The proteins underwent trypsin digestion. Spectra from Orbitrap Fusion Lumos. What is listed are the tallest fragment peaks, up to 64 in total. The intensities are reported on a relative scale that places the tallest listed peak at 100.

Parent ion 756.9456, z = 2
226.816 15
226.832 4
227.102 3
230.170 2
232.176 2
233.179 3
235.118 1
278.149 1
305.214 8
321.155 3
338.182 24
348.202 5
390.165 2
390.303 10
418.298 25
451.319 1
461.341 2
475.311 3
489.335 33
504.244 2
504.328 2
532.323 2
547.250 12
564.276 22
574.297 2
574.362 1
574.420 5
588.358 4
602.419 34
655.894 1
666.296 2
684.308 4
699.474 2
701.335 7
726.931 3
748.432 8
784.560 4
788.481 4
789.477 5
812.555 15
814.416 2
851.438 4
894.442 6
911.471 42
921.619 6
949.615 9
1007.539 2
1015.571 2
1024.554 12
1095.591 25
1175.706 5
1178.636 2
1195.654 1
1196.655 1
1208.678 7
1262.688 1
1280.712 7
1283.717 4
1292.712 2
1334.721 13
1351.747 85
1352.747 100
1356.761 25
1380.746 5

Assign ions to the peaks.
338.182  y2+
564.276  y4+
701.335  y5+
814.416  y6+
911.471  y7+
1024.554  y8+
1095.591  y9+
418.298  b1+
489.335  b2+
602.419  b3+
699.474  b4+
812.555  b5+
949.615  b6+
475.311  b6++
1175.706  b8+
588.358  b8++
321.155  y2-NH3+
547.250  y4-NH3+
684.308  y5-NH3+
894.442  y7-NH3+
390.303  a1+
461.341  a2+
574.420  a3+
784.560  a5+
921.619  a6+
748.432  p-NH3++
227.102  int(PE)
235.118  int(HP)
348.202  int(PLH)
390.165  int(PEY)
574.297  int(PLHPE)
305.214  whole tag

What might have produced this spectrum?
[+304.2071]-LALPLHPEYR 0.99

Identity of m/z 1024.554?
m/z 1024.554 corresponds to y8+, i.e. the last 8 residues (LPLHPEYR), charge 1+.

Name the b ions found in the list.
b1, b2, b3, b4, b5, b6 and b8.

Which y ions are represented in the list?
y2, y4, y5, y6, y7, y8 and y9.

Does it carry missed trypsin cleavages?
The peptide contains none.